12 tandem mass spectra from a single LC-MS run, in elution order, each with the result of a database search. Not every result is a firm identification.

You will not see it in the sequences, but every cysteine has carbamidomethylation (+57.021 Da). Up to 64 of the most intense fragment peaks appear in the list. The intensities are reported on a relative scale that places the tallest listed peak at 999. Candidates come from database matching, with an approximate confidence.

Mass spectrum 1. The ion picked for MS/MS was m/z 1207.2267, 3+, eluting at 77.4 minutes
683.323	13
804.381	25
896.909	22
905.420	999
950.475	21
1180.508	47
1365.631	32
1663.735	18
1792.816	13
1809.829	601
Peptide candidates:
1. QQM(+15.99)AVGQSLFVEDMNDEIQTQMERYGEVAQK at M+1 - less likely
2. QQMAVGQSLFVEDMNDEIQTQM(+15.99)ERYGEVAQK at M+1 - less likely
3. QQMAVGQSLFVEDM(+15.99)NDEIQTQMERYGEVAQK at M+1 - less likely
The site of the modification is ambiguous.
Annotation for the first candidate: 1663.735 b29-H2O++, 1809.829 parent++

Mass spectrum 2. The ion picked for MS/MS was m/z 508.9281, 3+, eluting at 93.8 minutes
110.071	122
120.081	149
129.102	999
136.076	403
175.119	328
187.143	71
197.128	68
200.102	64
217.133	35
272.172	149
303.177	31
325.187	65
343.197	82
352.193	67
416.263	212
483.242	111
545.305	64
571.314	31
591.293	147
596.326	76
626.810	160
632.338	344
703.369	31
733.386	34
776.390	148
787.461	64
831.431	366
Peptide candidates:
1. ITQIYEGSSEIQR at M+1 - almost certain
Chemical formula: C65H106N18O24 | Bond coverage: 7 of 12 | Protein: 3-sulfinopropanoyl-CoA desulfinase (PP_3492, Q88H69) | Protein's organism: Pseudomonas putida
Annotation: 136.076 immonium Y, 175.119 y1, 187.143 a2, 197.128 b2-H2O, 303.177 y2, 325.187 b3-H2O, 343.197 b3, 416.263 y3, 545.305 y4, 591.293 y10++, 632.338 y5, 776.390 y7

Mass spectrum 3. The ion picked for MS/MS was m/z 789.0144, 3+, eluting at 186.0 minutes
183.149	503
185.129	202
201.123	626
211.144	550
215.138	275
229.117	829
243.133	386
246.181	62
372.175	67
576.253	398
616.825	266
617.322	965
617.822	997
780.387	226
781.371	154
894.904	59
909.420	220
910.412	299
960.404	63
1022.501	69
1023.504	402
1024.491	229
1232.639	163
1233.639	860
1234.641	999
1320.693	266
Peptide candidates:
1. IAMEMADQLMGVTMHEPGCSR at M+1 - about even
Annotation: 185.129 b2, 576.253 b5, 894.904 b16++, 960.404 y17++

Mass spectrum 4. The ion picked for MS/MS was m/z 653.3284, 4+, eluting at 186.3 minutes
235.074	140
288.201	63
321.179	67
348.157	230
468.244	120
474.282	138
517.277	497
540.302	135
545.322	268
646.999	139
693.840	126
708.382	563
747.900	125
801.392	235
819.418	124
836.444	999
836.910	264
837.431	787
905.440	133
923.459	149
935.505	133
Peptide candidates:
1. FRHVLVDEFQDTNAVQYAWLR at M+3 - more likely than not
2. FRHVLVDEFQDTN(+0.98)AVQYAWLR at M+2 - less likely
3. FRHVLVDEFQDTNAVQ(+0.98)YAWLR at M+2 - less likely
The 1 Da shift has two readings: isotope or deamidation.
Protein: DNA helicase II (uvrD, Q88C31) | Protein's organism: Pseudomonas putida
Annotation for the first candidate: 288.201 y2, 474.282 y3, 540.302 b4, 545.322 y4, 693.840 b11++, 708.382 y5, 801.392 b13++, 819.418 y6-NH3, 836.444 y6, 836.910 b14++, 935.505 y7

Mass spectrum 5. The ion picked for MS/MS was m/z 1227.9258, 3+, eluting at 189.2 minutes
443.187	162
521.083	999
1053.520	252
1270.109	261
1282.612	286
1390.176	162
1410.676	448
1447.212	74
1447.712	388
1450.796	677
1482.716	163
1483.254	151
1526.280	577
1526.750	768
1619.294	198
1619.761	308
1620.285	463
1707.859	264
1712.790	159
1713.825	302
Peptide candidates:
1. NAAGEWSAN(+0.98)GAIANADGVKLDMLGATQYNASSAEIAK at M+1 - less likely
2. NAAGEWSANGAIANADGVKLDMLGATQYNASSAEIAK at M+2 - less likely
3. NAAGEWSANGAIAN(+0.98)ADGVKLDMLGATQYNASSAEIAK at M+1 - less likely
The 1 Da shift has two readings: isotope or deamidation.
Protein: Flagellar hook protein FlgE (flgE, Q88ER5) | Protein's organism: Pseudomonas putida
Annotation for the first candidate: 443.187 b5, 1053.520 y10, 1282.612 y12, 1390.176 y28++, 1410.676 y14, 1447.712 y29++, 1483.254 y30++, 1526.750 y31++, 1619.761 y32++, 1712.790 y34++

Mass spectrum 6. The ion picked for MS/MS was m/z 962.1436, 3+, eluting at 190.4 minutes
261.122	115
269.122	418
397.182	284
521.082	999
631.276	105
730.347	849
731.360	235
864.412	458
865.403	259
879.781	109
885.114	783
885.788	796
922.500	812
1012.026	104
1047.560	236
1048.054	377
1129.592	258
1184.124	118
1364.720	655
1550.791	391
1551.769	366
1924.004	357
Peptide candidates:
1. NDPGNQYAVPYLWGTNGIGYNVDKVK at M+2 - about even
Annotation: 269.122 int(PGN), 397.182 int(PGNQ), 885.114 y24+++, 922.500 y8, 1012.026 y18++, 1047.560 y19++, 1048.054 y19++ 13C, 1184.124 y21-H2O++, 1364.720 y13, 1550.791 y14, 1924.004 y17

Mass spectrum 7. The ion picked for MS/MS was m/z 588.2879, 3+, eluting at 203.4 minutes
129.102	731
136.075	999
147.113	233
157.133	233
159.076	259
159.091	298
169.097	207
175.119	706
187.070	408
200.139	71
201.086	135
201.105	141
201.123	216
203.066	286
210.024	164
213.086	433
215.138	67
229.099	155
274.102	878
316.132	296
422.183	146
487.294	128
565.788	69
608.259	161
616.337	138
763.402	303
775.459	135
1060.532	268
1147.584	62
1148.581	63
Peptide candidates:
1. SDALPMSPAEFEQALR at M+1 - almost certain
Chemical formula: C76H120N20O26S | Bond coverage: 8 of 15 | Protein: Pyrroloquinoline-quinone synthase (pqqC, Q88QV6) | Protein's organism: Pseudomonas putida
Annotation: 175.119 y1, 203.066 b2, 274.102 b3, 316.132 int(PMS), 487.294 y4, 565.788 y10-NH3++, 616.337 y5, 763.402 y6, 1060.532 y9, 1147.584 y10, 1148.581 y10 13C

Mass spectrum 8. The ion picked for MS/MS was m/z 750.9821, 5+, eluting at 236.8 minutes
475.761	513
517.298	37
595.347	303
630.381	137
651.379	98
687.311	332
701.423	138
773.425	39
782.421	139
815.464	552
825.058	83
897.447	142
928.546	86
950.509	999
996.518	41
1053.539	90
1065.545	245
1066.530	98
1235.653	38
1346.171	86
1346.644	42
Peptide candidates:
1. TLIEQCDIPVFHDDQHGTAIVTAAGMINALEIAGK at M+2 - about even
Annotation: 517.298 y5, 630.381 y6, 701.423 y7, 815.464 y8, 897.447 b25+++, 928.546 y9

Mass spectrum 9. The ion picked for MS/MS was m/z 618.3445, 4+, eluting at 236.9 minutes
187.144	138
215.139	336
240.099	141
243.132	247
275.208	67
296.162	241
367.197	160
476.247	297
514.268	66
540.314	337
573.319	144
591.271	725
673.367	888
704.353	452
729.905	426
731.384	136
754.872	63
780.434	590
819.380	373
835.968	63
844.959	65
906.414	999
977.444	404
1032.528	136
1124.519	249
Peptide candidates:
1. ALQQVLEQTLSLLAAKEDNEKK at M+1 - highly likely
Chemical formula: C107H185N29O37 | Bond coverage: 7 of 21 | Protein: Mechanosensitive channel protein, intermediate (Smaller, MscS-like) conductance, K+ efflux (kefA, Q88CW3) | Protein's organism: Pseudomonas putida
Annotation: 275.208 y2, 296.162 b3-NH3, 540.314 b5, 573.319 y10++, 673.367 y12++, 729.905 y13++, 780.434 y14++, 1032.528 y9

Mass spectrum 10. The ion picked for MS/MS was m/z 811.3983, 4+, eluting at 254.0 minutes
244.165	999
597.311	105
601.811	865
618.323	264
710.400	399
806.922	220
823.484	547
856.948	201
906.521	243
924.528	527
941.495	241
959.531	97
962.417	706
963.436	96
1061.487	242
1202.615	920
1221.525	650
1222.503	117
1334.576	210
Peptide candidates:
1. FAGHALLITIEEADNQLAICVNDDGPGYPK at M+1 - about even
2. FAGHALLITIEEADN(+0.98)QLAICVNDDGPGYPK - less likely
3. FAGHALLITIEEADNQ(+0.98)LAICVNDDGPGYPK - less likely
The 1 Da shift has two readings: isotope or deamidation.
Protein: histidine kinase (PP_0769, Q88PS9) | Protein's organism: Pseudomonas putida
Annotation for the first candidate: 244.165 y2, 597.311 b6, 618.323 y6, 710.400 b7, 823.484 b8, 906.521 b9-H2O, 924.528 b9, 962.417 y9, 1061.487 y10, 1221.525 y11

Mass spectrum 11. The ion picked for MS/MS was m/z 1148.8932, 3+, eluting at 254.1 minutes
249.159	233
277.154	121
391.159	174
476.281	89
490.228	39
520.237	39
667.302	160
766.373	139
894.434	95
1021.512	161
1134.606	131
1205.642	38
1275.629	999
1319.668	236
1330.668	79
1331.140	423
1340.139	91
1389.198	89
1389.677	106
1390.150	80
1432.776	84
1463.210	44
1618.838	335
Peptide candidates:
1. YIDQFVQPENYEEGIWLNALSESLEGSGKK at M+1 - more likely than not
Annotation: 249.159 a2, 277.154 b2, 391.159 int(DQF), 476.281 y5, 490.228 int(DQFV), 520.237 b4, 667.302 b5, 766.373 b6, 894.434 b7, 1021.512 y10, 1134.606 y11, 1205.642 y12, 1275.629 y23++, 1319.668 y13, 1330.668 y24-H2O++, 1331.140 y24-NH3++, 1389.198 y25++, 1432.776 y14, 1618.838 y15

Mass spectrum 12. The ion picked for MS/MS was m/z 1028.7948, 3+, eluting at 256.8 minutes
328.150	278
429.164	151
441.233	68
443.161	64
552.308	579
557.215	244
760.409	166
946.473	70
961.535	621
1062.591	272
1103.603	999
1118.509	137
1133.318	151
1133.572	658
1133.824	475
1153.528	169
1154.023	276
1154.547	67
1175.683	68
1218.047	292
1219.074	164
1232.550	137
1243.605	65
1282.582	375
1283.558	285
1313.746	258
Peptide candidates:
1. GFDSLEEADELEEDMLDKAWGLEAQSR at M+1 - about even
Annotation: 760.409 y7, 946.473 y8, 1153.528 y20++, 1154.023 y20++ 13C, 1218.047 y21++, 1243.605 y11-NH3, 1282.582 y22++

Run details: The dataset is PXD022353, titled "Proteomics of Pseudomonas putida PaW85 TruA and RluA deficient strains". Source species: Pseudomonas putida KT2440. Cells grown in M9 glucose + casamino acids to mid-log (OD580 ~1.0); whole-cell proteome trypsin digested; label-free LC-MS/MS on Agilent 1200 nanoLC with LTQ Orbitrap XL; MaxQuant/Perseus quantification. Protease: trypsin. Instrument: LTQ Orbitrap XL.